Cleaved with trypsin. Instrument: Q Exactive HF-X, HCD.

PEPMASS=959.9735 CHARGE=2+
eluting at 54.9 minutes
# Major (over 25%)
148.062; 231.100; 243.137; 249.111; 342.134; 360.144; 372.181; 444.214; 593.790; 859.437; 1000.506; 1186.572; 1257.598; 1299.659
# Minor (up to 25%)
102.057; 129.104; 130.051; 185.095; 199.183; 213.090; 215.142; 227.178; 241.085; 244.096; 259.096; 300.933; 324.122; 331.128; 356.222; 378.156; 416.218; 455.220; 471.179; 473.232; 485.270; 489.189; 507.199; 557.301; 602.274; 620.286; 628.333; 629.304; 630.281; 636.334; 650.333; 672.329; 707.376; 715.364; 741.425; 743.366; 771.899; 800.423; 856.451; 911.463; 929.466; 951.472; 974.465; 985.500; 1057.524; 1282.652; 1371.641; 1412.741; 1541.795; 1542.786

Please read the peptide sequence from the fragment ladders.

A precursor at m/z 959.9735 with charge 2+ means a neutral mass of 1917.932 Da.

y series | from C-terminus | start H2O + H+ (19.018):
y1 148.062: +129.044 = E
y2 249.111: +101.049 = T
y3 378.156: +129.045 = E
y4 507.199: +129.043 = E
y5 620.286: +113.087 = L/I
From the last y ion up to MH+: 1298.65 = an unresolved gap

b ladder, starting at 1.007 for a proton, read from the N-terminus:
b? 444.214: +443.207 = an unresolved gap
b? 557.301: +113.087 = L/I
b? 672.329: +115.028 = D
b? 800.423: +128.094 = K
b? 929.466: +129.043 = E
b? 1000.506: +71.040 = A
b? 1057.524: +57.018 = G
b? 1186.572: +129.048 = E
b? 1299.659: +113.087 = L/I
b? 1412.741: +113.082 = L/I
b? 1541.795: +129.054 = E
From the last b ion to the whole peptide (MH+, less water): 359.13 = an unresolved gap

These steps get as far as {443.207}LDKEAGELLEETE, leaving the gaps open. Any L could be I.

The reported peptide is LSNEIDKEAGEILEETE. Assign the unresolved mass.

LSNE weighs 443.202, for the gap of 443.207.
Its calculated mass is 1917.905 Da, and the precursor gives 1917.932.

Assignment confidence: almost certain, 99%
Assignments: 148.062 = y1; 249.111 = y2; 378.156 = y3; 507.199 = y4; 620.286 = y5; 444.214 = b4; 557.301 = b5; 672.329 = b6; 800.423 = b7; 929.466 = b8; 1000.506 = b9; 1057.524 = b10; 1186.572 = b11; 593.790 = b11++; 1299.659 = b12; 650.333 = b12++; 1412.741 = b13; 1541.795 = b14; 130.051 = y1-H2O; 231.100 = y2-H2O; 360.144 = y3-H2O; 489.189 = y4-H2O; 602.274 = y5-H2O; 715.364 = y6-H2O; 911.463 = b8-H2O; 416.218 = a4; 199.183 = int. IL-CO; 215.142 = int. EI-CO; 227.178 = int. IL; 241.085 = int. EE-H2O; 243.137 = int. EI; 244.096 = int. NE; 259.096 = int. EE; 331.128 = int. SNE; 356.222 = int. EIL; 372.181 = int. LEE; 473.232 = int. LEET; 485.270 = int. EILE; 102.057 = immonium E; 1542.786 = b14 M+1